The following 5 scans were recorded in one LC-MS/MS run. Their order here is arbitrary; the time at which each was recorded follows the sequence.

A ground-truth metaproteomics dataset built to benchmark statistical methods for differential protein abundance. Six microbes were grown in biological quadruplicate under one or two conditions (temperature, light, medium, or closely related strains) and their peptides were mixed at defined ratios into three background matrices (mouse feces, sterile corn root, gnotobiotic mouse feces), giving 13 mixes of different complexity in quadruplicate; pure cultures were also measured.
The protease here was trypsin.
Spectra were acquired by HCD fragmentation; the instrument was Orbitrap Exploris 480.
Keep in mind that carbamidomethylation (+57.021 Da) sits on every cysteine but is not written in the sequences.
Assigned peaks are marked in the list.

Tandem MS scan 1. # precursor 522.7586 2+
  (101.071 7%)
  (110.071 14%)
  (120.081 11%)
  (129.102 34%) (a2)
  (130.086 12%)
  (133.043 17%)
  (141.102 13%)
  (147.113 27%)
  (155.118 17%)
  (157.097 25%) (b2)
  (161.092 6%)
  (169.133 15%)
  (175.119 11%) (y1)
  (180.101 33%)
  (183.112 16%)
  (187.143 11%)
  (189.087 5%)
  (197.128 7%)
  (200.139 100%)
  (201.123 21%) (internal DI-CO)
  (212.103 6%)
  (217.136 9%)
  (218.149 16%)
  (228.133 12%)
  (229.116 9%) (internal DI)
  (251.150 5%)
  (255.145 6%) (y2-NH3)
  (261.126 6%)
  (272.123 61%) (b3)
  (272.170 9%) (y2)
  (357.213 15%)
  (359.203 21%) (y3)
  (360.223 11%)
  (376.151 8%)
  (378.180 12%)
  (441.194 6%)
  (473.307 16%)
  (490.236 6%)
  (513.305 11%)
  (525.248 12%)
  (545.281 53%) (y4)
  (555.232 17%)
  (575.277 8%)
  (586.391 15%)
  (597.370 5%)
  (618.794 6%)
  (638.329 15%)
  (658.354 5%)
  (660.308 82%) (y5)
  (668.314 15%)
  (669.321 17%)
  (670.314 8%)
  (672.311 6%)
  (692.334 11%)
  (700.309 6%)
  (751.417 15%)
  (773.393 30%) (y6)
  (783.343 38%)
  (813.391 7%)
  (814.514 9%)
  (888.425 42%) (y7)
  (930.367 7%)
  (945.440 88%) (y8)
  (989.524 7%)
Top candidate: VGDIDWSPR (high)
Likely also present: NITSCTHLLFCAK (3+, m/z 522.26): y1 147.113, y2 218.149, b2 228.133, y3 378.180, y4 525.248, y5 638.329, y6 751.417, y8 989.524
tR = 71.6 min

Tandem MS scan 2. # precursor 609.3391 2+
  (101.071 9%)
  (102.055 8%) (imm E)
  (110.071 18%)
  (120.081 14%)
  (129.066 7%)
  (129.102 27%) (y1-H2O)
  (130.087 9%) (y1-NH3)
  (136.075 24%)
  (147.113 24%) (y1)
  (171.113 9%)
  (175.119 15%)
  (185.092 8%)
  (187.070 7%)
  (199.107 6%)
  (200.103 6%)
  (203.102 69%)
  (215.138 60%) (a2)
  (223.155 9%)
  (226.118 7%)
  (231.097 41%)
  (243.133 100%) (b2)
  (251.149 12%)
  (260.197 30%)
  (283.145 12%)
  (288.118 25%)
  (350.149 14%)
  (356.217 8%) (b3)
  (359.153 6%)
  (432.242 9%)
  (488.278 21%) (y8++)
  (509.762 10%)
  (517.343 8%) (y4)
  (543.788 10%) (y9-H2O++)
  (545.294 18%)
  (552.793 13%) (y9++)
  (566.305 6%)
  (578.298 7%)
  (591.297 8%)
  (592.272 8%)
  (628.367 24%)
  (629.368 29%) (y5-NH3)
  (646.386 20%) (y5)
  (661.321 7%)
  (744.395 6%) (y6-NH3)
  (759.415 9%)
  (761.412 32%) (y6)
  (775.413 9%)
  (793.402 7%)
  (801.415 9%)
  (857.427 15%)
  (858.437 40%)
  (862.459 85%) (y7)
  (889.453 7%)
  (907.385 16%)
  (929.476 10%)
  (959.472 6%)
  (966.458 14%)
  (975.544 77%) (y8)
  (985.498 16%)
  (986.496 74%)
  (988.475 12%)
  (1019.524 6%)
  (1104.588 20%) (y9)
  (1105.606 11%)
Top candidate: IEITDETLRK (high)
Likely also present: TEGAGGDPVGDLK (2+, m/z 608.30): b2 231.097, y2 260.197, b3 288.118, b4 359.153, y4 432.242, y6 628.367, y11 985.498
tR = 54.2 min

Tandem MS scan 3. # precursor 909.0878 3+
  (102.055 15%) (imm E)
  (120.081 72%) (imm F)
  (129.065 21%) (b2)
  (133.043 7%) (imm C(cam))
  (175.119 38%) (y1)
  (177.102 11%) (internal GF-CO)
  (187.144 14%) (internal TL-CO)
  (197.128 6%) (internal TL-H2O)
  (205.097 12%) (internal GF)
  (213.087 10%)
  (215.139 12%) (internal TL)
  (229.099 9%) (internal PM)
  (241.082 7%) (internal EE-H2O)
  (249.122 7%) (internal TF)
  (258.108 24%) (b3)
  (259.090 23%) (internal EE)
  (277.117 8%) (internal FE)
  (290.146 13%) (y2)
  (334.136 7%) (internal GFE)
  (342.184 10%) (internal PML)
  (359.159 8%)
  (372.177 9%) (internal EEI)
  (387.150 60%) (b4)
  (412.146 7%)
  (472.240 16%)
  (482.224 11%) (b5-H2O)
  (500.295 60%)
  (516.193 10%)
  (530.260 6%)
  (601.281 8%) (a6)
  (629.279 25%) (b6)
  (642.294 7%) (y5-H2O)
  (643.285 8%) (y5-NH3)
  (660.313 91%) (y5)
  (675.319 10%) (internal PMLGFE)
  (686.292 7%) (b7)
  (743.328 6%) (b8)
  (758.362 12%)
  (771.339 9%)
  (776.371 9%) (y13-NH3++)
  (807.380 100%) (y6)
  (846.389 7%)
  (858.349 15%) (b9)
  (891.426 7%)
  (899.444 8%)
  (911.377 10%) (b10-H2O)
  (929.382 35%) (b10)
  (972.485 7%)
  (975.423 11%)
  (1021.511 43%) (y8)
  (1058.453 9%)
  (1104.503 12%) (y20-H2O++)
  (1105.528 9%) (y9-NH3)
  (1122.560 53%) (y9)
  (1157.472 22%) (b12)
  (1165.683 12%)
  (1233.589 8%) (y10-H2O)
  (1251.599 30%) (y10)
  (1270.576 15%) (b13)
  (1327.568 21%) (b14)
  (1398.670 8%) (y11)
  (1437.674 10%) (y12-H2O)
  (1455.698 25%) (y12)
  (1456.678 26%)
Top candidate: GAEEIEGGDAPMLGFETLTFCPIDR (high)
tR = 124.6 min

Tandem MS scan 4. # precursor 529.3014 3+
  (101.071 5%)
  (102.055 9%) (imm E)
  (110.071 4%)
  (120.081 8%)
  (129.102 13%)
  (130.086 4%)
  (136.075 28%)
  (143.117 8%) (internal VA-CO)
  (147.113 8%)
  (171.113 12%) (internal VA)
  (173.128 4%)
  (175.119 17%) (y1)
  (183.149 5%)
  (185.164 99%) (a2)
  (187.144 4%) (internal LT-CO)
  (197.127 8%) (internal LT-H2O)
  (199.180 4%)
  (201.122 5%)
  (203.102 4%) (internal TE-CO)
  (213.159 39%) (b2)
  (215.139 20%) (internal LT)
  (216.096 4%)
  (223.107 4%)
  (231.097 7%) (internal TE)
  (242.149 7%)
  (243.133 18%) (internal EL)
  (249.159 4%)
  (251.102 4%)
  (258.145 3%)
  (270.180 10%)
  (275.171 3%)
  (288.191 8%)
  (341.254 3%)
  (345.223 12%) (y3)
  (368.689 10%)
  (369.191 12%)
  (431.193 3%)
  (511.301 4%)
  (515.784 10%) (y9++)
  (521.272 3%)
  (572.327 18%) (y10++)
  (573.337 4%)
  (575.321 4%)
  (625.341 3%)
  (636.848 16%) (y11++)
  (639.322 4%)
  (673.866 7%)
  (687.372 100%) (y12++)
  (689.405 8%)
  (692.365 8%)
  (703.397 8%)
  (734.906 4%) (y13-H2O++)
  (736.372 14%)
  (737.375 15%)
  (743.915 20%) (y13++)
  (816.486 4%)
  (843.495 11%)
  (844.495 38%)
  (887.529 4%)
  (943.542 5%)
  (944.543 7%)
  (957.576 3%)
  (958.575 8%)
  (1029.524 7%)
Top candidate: VLTELTALREDVAR (high)
tR = 82.8 min

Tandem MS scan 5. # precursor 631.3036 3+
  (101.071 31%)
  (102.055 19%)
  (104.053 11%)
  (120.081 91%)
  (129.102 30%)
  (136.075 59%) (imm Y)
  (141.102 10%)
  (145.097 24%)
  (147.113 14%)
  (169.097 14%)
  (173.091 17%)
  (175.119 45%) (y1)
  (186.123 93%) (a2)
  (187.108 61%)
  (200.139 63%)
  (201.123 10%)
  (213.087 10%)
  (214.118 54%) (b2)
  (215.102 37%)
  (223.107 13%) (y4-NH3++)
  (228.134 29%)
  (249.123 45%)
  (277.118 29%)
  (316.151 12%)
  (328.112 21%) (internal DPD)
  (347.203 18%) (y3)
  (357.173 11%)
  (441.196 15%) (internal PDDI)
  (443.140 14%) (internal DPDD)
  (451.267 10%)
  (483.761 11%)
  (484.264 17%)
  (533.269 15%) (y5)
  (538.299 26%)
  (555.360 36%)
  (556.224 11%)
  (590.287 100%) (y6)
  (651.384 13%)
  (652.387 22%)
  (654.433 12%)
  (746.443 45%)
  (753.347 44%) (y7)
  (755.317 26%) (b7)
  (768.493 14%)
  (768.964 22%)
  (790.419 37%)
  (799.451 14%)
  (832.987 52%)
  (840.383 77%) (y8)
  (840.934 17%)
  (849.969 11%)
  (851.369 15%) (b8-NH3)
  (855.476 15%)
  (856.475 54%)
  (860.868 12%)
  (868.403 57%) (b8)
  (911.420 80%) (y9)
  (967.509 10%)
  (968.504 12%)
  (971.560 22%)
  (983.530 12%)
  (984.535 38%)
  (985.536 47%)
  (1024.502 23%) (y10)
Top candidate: NVVDPDDIIASYGADTAR (high)
Likely also present: FEQGFLSYLR (2+, m/z 630.32): b2 277.118, y3 451.267, y4 538.299, y5 651.384, y7 855.476, y8 983.530
tR = 106.0 min